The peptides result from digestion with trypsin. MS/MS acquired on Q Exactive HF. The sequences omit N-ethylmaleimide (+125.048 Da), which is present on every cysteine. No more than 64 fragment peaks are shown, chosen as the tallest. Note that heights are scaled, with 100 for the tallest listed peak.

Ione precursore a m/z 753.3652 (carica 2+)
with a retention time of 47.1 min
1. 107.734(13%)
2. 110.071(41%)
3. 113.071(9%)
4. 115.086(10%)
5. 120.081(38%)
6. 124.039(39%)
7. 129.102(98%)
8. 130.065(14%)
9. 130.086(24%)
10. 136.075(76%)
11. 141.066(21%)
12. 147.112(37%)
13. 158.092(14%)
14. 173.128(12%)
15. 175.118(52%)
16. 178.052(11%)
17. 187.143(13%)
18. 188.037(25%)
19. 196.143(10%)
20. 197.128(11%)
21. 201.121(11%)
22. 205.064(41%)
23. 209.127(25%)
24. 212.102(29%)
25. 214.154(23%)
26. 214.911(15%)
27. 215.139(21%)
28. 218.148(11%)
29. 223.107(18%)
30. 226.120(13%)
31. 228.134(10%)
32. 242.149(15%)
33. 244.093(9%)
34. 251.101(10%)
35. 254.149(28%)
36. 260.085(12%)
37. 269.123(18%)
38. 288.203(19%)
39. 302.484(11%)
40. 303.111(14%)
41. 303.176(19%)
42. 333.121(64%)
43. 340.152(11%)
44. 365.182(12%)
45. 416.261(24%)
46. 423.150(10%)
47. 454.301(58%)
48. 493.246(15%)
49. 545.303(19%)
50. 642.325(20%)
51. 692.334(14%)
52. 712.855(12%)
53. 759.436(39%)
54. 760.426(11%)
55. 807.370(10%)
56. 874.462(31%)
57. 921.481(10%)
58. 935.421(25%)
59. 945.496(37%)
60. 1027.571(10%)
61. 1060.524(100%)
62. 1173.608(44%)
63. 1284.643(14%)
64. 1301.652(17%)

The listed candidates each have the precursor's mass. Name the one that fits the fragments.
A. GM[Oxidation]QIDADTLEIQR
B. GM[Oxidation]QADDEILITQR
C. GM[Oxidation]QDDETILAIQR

A: GM[Oxidation]QIDADTLEIQR.

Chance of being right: 0.99
Matched peaks:
- 141.066: b2-CH4SO
- 158.092: y1-NH3
- 175.118: y1
- 205.064: b2
- 269.123: b3-CH4SO
- 303.176: y2
- 333.121: b3
- 416.261: y3
- 545.303: y4
- 642.325: y11-H2O 2+
- 759.436: y6
- 874.462: y7
- 945.496: y8
- 1060.524: y9
- 1173.608: y10
- 1284.643: y11-NH3